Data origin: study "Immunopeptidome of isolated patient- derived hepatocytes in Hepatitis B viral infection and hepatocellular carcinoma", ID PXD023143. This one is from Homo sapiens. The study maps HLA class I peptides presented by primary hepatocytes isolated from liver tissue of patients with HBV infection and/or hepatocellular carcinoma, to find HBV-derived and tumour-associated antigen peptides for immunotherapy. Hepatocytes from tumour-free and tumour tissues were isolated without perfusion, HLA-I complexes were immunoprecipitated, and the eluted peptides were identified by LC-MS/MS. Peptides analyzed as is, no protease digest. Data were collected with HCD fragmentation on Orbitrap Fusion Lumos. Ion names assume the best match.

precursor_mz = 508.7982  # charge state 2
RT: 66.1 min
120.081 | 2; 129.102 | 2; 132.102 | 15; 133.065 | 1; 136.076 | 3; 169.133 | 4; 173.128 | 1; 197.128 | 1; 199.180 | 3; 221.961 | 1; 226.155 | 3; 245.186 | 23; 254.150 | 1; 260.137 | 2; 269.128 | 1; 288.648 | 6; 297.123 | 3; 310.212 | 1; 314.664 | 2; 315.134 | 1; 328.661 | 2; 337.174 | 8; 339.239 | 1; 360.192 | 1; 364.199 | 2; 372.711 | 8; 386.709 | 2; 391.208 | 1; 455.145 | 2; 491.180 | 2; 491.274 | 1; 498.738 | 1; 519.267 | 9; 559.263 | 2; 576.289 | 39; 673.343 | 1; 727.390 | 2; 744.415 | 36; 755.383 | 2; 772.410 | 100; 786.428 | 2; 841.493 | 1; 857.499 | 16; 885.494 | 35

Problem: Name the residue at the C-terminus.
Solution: It is leucine or isoleucine (L/I).

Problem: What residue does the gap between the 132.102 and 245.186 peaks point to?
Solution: That is a gap of 113.084, so it matches leucine or isoleucine (L/I) (residue mass 113.084).

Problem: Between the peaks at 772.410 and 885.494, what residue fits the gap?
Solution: Difference 113.084, in line with leucine or isoleucine (L/I) (residue mass 113.084).

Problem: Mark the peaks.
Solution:
120.08	imm. F
132.10	y1
169.13	PV-CO internal
197.13	PV internal
245.19	y2
254.15	GPV internal
260.14	b4 2+
288.65	b5 2+
310.21	PVL internal
328.66	b6-NH3 2+
337.17	b6 2+
386.71	b7 2+
391.21	b3
491.27	a4
519.27	b4
559.26	b5-NH3
576.29	b5
673.34	b6
744.42	a7
755.38	b7-NH3
772.41	b7
857.50	a8
885.49	b8

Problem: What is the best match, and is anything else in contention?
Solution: RSFQGPVLI
Match confidence: firm

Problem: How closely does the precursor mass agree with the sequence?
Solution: The calculated m/z comes out at 508.7980, for an error of +0.4 ppm.

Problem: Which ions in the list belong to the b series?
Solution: b3, b4, b5, b6, b7 and b8.